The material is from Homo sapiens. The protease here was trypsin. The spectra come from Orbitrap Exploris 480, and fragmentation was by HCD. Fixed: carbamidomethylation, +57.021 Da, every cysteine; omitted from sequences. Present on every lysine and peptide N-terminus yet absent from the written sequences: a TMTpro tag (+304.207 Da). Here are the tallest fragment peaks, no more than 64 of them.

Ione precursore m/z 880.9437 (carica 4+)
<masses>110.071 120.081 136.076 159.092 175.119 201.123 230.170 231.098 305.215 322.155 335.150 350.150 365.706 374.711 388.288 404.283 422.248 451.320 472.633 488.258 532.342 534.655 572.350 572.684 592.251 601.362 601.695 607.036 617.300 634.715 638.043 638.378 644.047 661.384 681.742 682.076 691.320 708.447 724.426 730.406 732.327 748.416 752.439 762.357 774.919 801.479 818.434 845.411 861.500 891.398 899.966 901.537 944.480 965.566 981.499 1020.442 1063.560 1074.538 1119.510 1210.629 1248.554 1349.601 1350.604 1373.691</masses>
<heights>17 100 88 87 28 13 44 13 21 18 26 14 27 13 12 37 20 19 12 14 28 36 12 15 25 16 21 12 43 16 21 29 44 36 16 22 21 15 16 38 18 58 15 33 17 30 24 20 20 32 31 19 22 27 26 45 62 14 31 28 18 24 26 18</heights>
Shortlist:
  VQESISDFYWYYSGKDVIDEQGQR 0.99
PTMs: only the fixed ones; Monoisotopic mass: 3519.7444 Da; Intensity explained: 52%; Cleavages seen: 18 of 23; Species: Homo sapiens
Ion assignments: 120.081 (immonium F), 136.076 (immonium Y), 159.092 (immonium W), 175.119 (y1), 201.123 (internal SI), 305.215 (whole tag), 322.155 (internal YW-CO), 350.150 (internal YW), 404.283 (b1), 488.258 (y4), 532.342 (b2), 617.300 (y5), 661.384 (b3), 730.406 (b4-H2O), 732.327 (y6), 748.416 (b4), 774.919 (y11²⁺), 818.434 (y12²⁺), 845.411 (y7), 861.500 (b5), 899.966 (y13²⁺), 944.480 (y8), 981.499 (y14²⁺), 1063.560 (b7), 1074.538 (y15²⁺), 1210.629 (b8), 1373.691 (b9)
Probable second peptide in the scan: KKMDADLSQLQTEVEEAVQECR (4+), giving 335.150 (y2), 592.251 (y4), 691.320 (y5), 762.357 (y6), 891.398 (y7), 1020.442 (y8), 1119.510 (y9), 1248.554 (y10), 1349.601 (y11)